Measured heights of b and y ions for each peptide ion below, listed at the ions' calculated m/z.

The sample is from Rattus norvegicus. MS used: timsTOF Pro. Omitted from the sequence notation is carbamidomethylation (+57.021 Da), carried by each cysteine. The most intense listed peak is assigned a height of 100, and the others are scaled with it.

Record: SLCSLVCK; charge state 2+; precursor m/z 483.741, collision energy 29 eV
(307.143, 100) = y2
(361.154, 60) = b3
(406.212, 60) = y3
(519.296, 46) = y4
(561.270, 34) = b5
(606.328, 54) = y5
(660.339, 22) = b6
(766.359, 89) = y6
(879.443, 17) = y7

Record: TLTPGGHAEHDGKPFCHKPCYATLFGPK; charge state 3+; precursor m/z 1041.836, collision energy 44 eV
(448.255, 43) = y4
(641.337, 82) = y11²⁺
(664.341, 100) = b7
(864.421, 71) = b9
(911.942, 50) = y15²⁺
(1153.571, 35) = y10
(1173.528, 28) = b12
(1196.042, 66) = b21²⁺
(1231.560, 60) = b22²⁺

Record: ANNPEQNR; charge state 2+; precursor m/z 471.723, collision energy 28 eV
(417.220, 60) = y3
(546.263, 51) = y4
(643.316, 100) = y5
(757.359, 51) = y6
(768.327, 42) = b7
(871.402, 38) = y7

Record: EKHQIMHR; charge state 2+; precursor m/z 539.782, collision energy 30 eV
(312.178, 82) = y2
(395.204, 75) = b3
(443.218, 72) = y3
(523.262, 49) = b4
(556.302, 64) = y4
(636.346, 100) = b5
(684.361, 72) = y5
(767.387, 49) = b6
(821.420, 100) = y6

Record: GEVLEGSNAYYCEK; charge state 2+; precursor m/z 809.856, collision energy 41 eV
(276.155, 100) = y2
(286.140, 76) = b3
(399.224, 66) = b4
(436.186, 72) = y3
(528.266, 90) = b5
(599.249, 44) = y4
(672.320, 13) = b7
(762.313, 97) = y5
(833.350, 78) = y6
(947.393, 13) = y7
(1034.425, 51) = y8
(1091.446, 41) = y9
(1220.489, 70) = y10
(1333.573, 98) = y11